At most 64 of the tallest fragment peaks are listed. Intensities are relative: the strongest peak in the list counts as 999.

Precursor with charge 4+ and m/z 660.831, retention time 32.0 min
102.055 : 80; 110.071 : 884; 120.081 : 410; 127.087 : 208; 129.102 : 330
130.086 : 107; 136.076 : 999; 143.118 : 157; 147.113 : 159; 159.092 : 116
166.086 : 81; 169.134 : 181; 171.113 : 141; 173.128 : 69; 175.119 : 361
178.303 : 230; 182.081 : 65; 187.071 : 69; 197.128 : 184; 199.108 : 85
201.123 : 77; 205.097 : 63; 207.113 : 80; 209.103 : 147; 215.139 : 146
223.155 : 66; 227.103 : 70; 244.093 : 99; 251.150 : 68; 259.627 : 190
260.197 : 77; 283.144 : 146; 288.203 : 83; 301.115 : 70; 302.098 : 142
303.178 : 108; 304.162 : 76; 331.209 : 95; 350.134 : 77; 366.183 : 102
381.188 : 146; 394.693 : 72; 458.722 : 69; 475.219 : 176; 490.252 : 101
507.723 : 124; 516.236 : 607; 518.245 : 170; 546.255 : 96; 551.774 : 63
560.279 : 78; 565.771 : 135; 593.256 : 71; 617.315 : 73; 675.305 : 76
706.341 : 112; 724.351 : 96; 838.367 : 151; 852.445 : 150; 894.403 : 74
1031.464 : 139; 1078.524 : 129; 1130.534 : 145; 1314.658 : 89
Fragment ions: [(147.11, "y1 +K"), (260.20, "y2 +L"), (724.35, "y6"), (852.45, "y7 +K"), (1314.66, "y11"), (209.10, "b2 +HA"), (381.19, "b4 +TA"), (518.25, "b5 +H"), (259.63, "b5^2"), (617.32, "b6 +V"), (366.18, "b7^2 +N"), (394.69, "b8^2 +G"), (458.72, "b9^2 +Q"), (1031.46, "b10 +D"), (516.24, "b10^2"), (1130.53, "b11 +V"), (565.77, "b11^2"), (129.10, "y1-H2O"), (130.09, "y1-NH3"), (706.34, "y6-H2O"), (507.72, "b10-NH3^2"), (490.25, "a5"), (169.13, "int(VP-CO)"), (187.07, "int(DA)"), (197.13, "int(VP)"), (244.09, "int(QD)"), (301.12, "int(GQD)"), (302.10, "int(DDA)"), (350.13, "int(YDA)"), (475.22, "int(PVYD)"), (546.26, "int(PVYDA)"), (110.07, "imm. H"), (136.08, "imm. Y")]
Suggested sequence: HATAHVNGQDVPVYDAIKDDAYLK
Conf.: firm, 99%
Close rivals: none
Elemental formula: C117H178N32O38 | Monoisotopic mass: 2639.2980 Da | Cleavages seen: 14 of 23 | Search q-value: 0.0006 | Species: Scylla paramamosain | Precursor neutral mass: 2639.295 Da

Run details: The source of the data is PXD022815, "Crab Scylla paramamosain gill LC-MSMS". The sample was sourced from Scylla paramamosain. Digestion: trypsin. Spectra were recorded on Orbitrap Fusion Lumos using HCD fragmentation.